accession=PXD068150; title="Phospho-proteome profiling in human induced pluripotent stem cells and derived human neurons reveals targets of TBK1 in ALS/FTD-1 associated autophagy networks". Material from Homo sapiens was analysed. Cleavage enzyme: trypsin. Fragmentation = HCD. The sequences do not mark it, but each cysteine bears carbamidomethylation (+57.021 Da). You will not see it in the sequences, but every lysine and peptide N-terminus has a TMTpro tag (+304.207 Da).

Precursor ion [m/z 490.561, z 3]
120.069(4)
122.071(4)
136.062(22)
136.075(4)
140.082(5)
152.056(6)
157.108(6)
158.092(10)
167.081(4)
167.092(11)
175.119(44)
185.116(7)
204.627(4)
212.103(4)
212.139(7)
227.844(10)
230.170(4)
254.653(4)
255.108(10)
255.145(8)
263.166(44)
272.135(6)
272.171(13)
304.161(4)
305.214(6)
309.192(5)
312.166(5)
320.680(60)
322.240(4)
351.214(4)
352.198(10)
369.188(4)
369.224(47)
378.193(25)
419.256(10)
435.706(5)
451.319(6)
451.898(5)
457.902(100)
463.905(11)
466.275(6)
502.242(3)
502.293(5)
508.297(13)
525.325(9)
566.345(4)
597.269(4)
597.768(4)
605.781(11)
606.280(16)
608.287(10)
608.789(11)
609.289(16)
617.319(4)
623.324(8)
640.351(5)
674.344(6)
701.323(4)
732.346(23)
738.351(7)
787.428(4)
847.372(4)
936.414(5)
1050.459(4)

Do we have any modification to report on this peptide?
Yep: phosphorylation on T2.

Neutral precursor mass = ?
1468.661 Da = 3 × (m/z − 1.00728).

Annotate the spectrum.
mz,ion
457.902,prec-H3PO4^3
320.680,y5^2
369.224,y3
175.119,y1
263.166,y4^2
378.193,y6^2
732.346,b4-H3PO4
272.171,y2
508.297,y4-NH3
158.092,y1-NH3
352.198,y3-NH3
419.256,b1
525.325,y4
623.324,y5-NH3
255.145,y2-NH3
738.351,y6-NH3
185.116,y3^2
157.108,y1-H2O
305.214,whole tag
272.135,int. DR
502.293,b2-H3PO4
312.166,y5-NH3^2
640.351,y5
435.706,y7^2
847.372,b5-H3PO4
617.319,b3-H3PO4
351.214,y3-H2O
254.653,y4-NH3^2
369.188,y6-H2O^2
502.242,b6-H3PO4^2

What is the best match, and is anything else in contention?
NT(ph)DDDRPPR (high)

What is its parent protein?
Eukaryotic translation initiation factor 3 subunit A (EIF3A, Q14152), residues 991 to 999.

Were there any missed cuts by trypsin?
None present.

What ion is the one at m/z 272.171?
m/z 272.171: y2, the last 2 residues (PR), charge 1+.